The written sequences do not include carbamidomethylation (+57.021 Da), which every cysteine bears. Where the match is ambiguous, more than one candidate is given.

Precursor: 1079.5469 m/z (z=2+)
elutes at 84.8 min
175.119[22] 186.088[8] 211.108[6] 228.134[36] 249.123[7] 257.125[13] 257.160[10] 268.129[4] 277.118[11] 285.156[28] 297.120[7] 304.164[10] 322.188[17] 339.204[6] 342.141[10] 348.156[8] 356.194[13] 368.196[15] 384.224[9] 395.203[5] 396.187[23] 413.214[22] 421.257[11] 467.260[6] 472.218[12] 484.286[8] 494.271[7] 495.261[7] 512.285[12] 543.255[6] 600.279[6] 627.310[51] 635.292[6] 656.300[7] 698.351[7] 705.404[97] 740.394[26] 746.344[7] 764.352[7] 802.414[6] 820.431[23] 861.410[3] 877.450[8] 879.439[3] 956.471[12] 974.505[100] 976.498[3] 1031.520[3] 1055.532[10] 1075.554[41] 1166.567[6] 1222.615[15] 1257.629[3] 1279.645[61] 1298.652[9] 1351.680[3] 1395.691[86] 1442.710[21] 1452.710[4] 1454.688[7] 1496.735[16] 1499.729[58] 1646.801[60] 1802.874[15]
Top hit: VQQGVFGYGFTPGN[+0.9840]GQVVFR, fairly high, 90%
Modified residues: deamidation on N14; Explained intensity: 67%; Backbone bonds with an ion: 16 of 19; From protein: Adventurous gliding motility protein AglU (aglU, Q1D806); Neutral mass: 2157.079 Da
Identified fragments:
175.119[22][y1] 186.088[8][int. QG] 211.108[6][b2-NH3] 228.134[36][b2] 249.123[7][int. FT] 257.125[13][int. QQ] 257.160[10][?] 268.129[4][?] 277.118[11][?] 285.156[28][int. QGV] 297.120[7][?] 304.164[10][int. GVF] 322.188[17][y2] 339.204[6][?] 342.141[10][?] 348.156[8][?] 356.194[13][b3] 368.196[15][?] 384.224[9][int. GQVV] 395.203[5][b4-H2O] 396.187[23][b4-NH3] 413.214[22][b4] 421.257[11][y3] 467.260[6][?] 472.218[12][?] 484.286[8][a5] 494.271[7][b5-H2O] 495.261[7][b5-NH3] 512.285[12][b5] 543.255[6][?] 600.279[6][?] 627.310[51][?] 635.292[6][?] 656.300[7][?] 698.351[7][?] 705.404[97][y6] 740.394[26][?] 746.344[7][?] 764.352[7][?] 802.414[6][?] 820.431[23][y7] 861.410[3][?] 877.450[8][y8] 879.439[3][b8] 956.471[12][?] 974.505[100][y9] 976.498[3][?] 1031.520[3][?] 1055.532[10][?] 1075.554[41][y10] 1166.567[6][b11-H2O] 1222.615[15][y11] 1257.629[3][?] 1279.645[61][y12] 1298.652[9][?] 1351.680[3][?] 1395.691[86][?] 1442.710[21][y13] 1452.710[4][?] 1454.688[7][?] 1496.735[16][?] 1499.729[58][y14] 1646.801[60][y15] 1802.874[15][y17]

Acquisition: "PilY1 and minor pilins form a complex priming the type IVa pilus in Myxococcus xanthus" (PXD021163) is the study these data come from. Sample species: Myxococcus xanthus DK 1622. Sample conditions: strain: DK1622 derivative. Digestion of the proteins employed trypsin. The mass spectrometer used for acquisition was Q Exactive.